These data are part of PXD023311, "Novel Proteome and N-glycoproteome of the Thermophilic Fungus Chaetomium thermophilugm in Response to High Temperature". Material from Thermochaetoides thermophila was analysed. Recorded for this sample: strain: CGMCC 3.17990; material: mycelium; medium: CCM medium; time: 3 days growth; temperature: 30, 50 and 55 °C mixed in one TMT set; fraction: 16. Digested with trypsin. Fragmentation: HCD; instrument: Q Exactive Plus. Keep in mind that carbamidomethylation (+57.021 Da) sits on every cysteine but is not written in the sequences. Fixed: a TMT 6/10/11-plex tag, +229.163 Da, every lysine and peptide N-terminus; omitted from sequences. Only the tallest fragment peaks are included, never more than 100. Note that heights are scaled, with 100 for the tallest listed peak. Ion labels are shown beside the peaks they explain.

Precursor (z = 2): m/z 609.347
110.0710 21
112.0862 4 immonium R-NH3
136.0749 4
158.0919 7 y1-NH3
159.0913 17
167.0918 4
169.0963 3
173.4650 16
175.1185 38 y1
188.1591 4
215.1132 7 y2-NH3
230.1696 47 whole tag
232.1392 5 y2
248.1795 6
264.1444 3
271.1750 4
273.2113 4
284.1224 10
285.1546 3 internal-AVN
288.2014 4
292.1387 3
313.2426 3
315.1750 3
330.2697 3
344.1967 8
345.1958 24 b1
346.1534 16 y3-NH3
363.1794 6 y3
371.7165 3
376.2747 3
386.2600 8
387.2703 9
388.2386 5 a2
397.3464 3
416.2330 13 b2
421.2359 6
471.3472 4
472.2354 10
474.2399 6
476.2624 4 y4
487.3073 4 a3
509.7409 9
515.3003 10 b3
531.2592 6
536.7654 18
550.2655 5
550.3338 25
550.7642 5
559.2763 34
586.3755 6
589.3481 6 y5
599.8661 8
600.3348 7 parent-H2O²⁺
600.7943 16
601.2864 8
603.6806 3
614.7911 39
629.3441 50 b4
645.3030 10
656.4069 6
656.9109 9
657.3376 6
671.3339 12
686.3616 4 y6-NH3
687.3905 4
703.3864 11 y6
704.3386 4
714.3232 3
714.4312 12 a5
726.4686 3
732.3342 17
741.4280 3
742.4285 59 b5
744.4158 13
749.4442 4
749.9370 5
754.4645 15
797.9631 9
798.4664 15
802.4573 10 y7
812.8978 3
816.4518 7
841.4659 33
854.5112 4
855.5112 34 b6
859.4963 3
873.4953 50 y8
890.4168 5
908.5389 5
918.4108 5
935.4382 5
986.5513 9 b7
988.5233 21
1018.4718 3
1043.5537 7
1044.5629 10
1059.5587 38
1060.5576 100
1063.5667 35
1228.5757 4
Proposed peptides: {"DAVNIIMGR": 0.99}
Elemental formula: C49[13C]4H93N14[15N]O15S
Matched intensity: 36%
Source protein: Phospho-2-dehydro-3-deoxyheptonate aldolase (CTHT_0044960, G0S988)
Residues the ladder does not order: none